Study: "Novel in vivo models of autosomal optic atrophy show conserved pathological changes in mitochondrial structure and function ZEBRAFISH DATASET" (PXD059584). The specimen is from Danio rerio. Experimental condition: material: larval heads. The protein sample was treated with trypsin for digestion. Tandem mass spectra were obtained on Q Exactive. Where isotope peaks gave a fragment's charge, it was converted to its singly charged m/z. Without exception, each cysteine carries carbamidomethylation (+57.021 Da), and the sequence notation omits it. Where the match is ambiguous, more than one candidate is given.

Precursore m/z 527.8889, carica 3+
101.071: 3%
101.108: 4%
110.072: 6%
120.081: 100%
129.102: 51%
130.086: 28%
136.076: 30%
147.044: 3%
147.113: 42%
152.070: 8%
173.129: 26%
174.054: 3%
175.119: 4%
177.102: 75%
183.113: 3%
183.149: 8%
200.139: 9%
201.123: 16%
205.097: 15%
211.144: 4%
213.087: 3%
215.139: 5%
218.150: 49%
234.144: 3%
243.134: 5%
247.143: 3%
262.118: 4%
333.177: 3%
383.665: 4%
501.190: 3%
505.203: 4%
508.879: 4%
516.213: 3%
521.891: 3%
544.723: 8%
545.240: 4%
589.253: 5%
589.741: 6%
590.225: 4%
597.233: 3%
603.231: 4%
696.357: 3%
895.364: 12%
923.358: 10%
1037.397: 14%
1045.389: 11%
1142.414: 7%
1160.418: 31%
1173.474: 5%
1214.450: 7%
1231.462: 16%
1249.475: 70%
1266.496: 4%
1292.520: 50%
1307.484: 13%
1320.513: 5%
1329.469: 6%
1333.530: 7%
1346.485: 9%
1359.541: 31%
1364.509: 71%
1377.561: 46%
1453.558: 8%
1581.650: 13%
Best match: GFGFVTFENPDDAK, carrying a calcium ion in place of two protons (+37.947 Da) at an undetermined site
Confidence: 0.90
Source protein: Cold-inducible RNA-binding protein A (cirbpa, Q566W6); Protein positions: 47-60; Taxon: Danio rerio; Observed mass: 1580.645 Da
Fragment ions:
imm(F)	120.081
a2	177.102
b12	1364.509
b11	1249.475
y1-H2O	129.102
y2	218.150
y12	1377.561
y1	147.113
y12-H2O	1359.541
y1-NH3	130.086
b11-H2O	1231.462
y2-NH3	201.123
b2	205.097
b9	1037.397
precursor	1581.650
a8	895.364
b8	923.358
b12-H2O	1346.485
y2-H2O	200.139
y10	1173.474
imm(K)	101.108
y13³⁺	508.879
b3	262.118
internal FV	247.143
precursor-H2O³⁺	521.891
y3	333.177
internal PD	213.087